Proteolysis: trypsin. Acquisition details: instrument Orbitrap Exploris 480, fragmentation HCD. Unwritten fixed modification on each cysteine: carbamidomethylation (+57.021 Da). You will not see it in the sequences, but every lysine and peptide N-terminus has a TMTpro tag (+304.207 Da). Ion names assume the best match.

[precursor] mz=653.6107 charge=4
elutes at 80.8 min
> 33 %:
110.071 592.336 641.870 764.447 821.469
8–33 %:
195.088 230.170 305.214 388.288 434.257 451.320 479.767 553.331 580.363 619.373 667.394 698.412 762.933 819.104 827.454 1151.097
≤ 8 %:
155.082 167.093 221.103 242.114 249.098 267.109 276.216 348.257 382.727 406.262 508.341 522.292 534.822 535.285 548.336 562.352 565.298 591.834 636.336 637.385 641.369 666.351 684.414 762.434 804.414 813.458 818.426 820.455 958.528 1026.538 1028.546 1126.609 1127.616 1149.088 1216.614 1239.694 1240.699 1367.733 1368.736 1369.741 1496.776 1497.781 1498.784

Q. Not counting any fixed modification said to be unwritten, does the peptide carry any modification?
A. No, nothing to report.

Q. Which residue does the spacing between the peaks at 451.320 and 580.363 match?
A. Observed 129.043, residue mass 129.043, matched to glutamate (E).

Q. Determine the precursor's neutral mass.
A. 2610.414 Da, from (m/z − 1.00728) × 4.

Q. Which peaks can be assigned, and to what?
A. y1+ +K 451.320, y2+ +E 580.363, y3+ +S 667.394, y4+ +P 764.447, y4++ 382.727, y5+ +G 821.469, y6+ +H 958.528, y6++ 479.767, y8+ +EE 1216.614, b1+ +E 434.257, b2+ +M 565.298, b3+ +A 636.336, b4++ +K 534.822, b5++ +D 592.336, b6++ +V 641.870, b7++ +I 698.412, b8++ +E 762.933, b9++ +E 827.454, y2-H2O+ 562.352, y7-H2O++ 535.285, a1+ 406.262, internal GP 155.082, internal HG-CO 167.093, internal HG 195.088, internal GPS 242.114, internal EH-H2O 249.098, internal EH 267.109, internal KD 548.336, internal AKD 619.373, immonium H 110.071, tag ion 305.214

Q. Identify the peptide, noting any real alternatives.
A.
1. EMAKDVIEEHGPSEK - 99%

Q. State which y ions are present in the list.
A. y1, y2, y3, y4, y5, y6 and y8.

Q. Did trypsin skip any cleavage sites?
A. missed=1; after K4.

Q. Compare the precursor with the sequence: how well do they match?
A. Calc. m/z 653.6109, error -0.3 ppm.

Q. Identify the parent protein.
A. RNA-binding protein FXR1 (FXR1, P51114), residues 564 to 578.